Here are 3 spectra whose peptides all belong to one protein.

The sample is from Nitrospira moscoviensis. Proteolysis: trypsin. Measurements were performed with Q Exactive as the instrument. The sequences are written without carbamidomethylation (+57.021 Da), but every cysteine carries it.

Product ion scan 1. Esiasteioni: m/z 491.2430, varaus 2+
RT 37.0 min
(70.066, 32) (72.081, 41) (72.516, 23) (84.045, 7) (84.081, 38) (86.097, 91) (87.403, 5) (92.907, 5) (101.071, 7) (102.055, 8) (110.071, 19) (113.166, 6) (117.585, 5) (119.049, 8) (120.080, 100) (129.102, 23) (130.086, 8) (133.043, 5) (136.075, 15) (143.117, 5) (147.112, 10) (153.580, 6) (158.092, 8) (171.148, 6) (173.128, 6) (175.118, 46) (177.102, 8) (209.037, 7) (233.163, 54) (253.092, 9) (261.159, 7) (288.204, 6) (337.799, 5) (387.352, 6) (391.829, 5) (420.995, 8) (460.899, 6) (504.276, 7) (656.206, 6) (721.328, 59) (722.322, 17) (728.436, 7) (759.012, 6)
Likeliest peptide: FIGCSELR
Estimated probability: 98%
Marked peaks:
* 175.118 = y1 +R
* 288.204 = y2 +L
* 504.276 = y4 +SE
* 721.328 = y6 +GC
* 261.159 = b2 +FI
* 158.092 = y1-NH3
* 233.163 = a2
* 84.045 = imm. E-H2O
* 86.097 = imm. L/I
* 102.055 = imm. E
* 120.080 = imm. F
* 133.043 = imm. C(cam)

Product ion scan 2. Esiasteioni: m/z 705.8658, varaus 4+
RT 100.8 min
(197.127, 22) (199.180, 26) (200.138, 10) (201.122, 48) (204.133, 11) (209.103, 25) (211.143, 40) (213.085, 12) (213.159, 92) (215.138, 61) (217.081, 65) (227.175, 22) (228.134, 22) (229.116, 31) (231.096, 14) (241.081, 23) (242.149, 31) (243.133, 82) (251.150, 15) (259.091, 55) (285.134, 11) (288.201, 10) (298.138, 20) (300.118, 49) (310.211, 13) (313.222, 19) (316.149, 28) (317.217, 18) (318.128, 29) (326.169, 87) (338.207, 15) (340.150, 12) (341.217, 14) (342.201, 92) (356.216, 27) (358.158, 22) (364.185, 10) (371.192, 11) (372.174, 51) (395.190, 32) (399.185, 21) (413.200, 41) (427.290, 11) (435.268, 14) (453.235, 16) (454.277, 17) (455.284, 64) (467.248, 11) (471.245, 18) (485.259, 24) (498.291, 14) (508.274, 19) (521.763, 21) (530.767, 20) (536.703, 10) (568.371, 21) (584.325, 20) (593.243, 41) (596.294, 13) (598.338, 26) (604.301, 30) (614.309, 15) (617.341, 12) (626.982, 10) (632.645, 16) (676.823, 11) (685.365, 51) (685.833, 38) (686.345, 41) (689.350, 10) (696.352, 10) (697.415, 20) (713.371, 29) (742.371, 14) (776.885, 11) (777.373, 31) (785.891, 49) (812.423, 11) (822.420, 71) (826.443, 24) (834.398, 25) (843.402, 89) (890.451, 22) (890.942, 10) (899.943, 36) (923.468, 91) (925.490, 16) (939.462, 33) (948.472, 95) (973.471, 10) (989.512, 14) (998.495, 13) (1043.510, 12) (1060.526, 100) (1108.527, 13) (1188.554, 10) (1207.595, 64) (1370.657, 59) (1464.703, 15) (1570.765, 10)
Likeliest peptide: LVELIEEVPLDSIYFHTHSYFLR
Estimated probability: 99%
Marked peaks:
* 288.201 = y2 +LR
* 435.268 = y3 +F
* 598.338 = y4 +Y
* 685.365 = y5 +S
* 822.420 = y6 +H
* 923.468 = y7 +T
* 1060.526 = y8 +H
* 530.767 = y8^2
* 1207.595 = y9 +F
* 604.301 = y9^2
* 1370.657 = y10 +Y
* 685.833 = y10^2
* 742.371 = y11^2 +I
* 1570.765 = y12 +S
* 785.891 = y12^2
* 843.402 = y13^2 +D
* 899.943 = y14^2 +L
* 948.472 = y15^2 +P
* 632.645 = y15^3
* 213.159 = b2 +LV
* 342.201 = b3 +E
* 455.284 = b4 +L
* 568.371 = b5 +I
* 697.415 = b6 +E
* 826.443 = b7 +E
* 453.235 = y7-H2O^2
* 1043.510 = y8-NH3
* 521.763 = y8-H2O^2
* 676.823 = y10-H2O^2
* 776.885 = y12-H2O^2
* 777.373 = y12-NH3^2
* 834.398 = y13-H2O^2
* 890.942 = y14-H2O^2
* 939.462 = y15-H2O^2
* 427.290 = a4
* 197.127 = int VP
* 199.180 = int LI-CO
* 201.122 = int SI
* 211.143 = int PL
* 215.138 = int EL-CO
* 227.175 = int LI
* 229.116 = int VE
* 231.096 = int EE-CO
* 241.081 = int EE-H2O
* 243.133 = int EL
* 259.091 = int EE
* 285.134 = int FH
* 298.138 = int LDS-H2O
* 310.211 = int VPL
* 316.149 = int LDS
* 326.169 = int EVP
* 338.207 = int ELI-H2O
* 340.150 = int EEV-H2O
* 356.216 = int ELI
* 358.158 = int EEV
* 364.185 = int SIY
* 372.174 = int IEE
* 413.200 = int PLDS
* 471.245 = int IEEV
* 485.259 = int ELIE
* 689.350 = int PLDSIY

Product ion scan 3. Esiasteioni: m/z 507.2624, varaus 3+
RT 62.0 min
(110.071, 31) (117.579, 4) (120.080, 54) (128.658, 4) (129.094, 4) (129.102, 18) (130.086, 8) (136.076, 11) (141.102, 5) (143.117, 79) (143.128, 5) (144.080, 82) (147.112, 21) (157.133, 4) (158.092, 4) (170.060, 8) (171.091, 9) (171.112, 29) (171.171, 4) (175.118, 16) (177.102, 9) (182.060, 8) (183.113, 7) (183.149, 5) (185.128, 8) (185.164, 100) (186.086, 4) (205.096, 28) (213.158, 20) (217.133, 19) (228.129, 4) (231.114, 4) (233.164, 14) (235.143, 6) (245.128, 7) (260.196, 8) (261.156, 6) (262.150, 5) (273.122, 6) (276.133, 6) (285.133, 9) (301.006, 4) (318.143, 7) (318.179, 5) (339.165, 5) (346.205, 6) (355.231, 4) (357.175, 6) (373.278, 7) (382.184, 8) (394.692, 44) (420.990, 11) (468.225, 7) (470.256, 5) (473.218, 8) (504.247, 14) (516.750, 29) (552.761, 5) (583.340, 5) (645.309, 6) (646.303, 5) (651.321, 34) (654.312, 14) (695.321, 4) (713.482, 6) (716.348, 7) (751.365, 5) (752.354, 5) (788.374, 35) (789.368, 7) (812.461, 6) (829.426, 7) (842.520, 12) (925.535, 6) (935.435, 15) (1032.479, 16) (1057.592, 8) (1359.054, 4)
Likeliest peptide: VIFGAPFHFNQSR
Estimated probability: 99%
Marked peaks:
* 175.118 = y1 +R
* 262.150 = y2 +S
* 504.247 = y4 +NQ
* 651.321 = y5 +F
* 788.374 = y6 +H
* 394.692 = y6^2
* 935.435 = y7 +F
* 468.225 = y7^2
* 516.750 = y8^2 +P
* 654.312 = y11^2 +FGA
* 213.158 = b2 +VI
* 158.092 = y1-NH3
* 245.128 = y2-NH3
* 645.309 = y11-H2O^2
* 185.164 = a2
* 177.102 = int FG-CO
* 205.096 = int FG
* 233.164 = int IF-CO
* 261.156 = int IF
* 276.133 = int FGA
* 285.133 = int FH
* 318.179 = int IFG
* 382.184 = int PFH
* 110.071 = imm. H
* 120.080 = imm. F

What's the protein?
Uncharacterized protein (NITMOv2_3875, A0A0K2GI12).

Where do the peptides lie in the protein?
FIGCSELR (10-17), LVELIEEVPLDSIYFHTHSYFLR (30-52), VIFGAPFHFNQSR (116-128).

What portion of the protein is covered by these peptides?
44 of 224 residues covered (20%).